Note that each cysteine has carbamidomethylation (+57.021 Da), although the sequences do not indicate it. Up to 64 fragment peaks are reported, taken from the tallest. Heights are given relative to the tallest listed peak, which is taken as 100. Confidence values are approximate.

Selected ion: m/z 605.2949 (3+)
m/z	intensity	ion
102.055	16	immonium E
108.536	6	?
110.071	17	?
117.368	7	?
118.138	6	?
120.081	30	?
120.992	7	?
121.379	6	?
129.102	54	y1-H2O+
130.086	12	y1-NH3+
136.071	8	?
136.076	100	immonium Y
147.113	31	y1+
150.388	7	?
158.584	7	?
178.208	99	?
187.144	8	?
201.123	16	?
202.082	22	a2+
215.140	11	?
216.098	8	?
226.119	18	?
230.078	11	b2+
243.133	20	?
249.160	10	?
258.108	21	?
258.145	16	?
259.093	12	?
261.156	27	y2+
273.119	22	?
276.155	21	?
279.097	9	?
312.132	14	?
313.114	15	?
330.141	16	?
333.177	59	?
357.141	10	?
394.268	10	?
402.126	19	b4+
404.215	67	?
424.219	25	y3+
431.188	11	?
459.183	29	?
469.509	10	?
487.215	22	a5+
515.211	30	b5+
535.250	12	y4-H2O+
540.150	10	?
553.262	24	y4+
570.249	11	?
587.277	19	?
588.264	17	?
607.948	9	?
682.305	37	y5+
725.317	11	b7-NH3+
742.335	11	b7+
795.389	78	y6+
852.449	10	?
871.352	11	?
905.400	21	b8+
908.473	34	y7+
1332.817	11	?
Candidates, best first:
  NDDGLINYLIEEYNK with an M+1 precursor: 0.90
Molecular formula: C80H121N19O29
Matched intensity: 45%
Bonds covered: 11 of 14
Observed mass: 1812.863 Da (M+1 peak)
Order taken from the database: N1-D2, D3-G4, I6-N7

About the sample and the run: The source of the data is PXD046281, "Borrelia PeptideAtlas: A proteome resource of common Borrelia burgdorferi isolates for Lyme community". Sample origin: Borreliella burgdorferi. Sample conditions: run type: fraction series; strain: B31-5A4; extract: total proteome, high pH reversed-phase fractionation; fraction: fraction 14.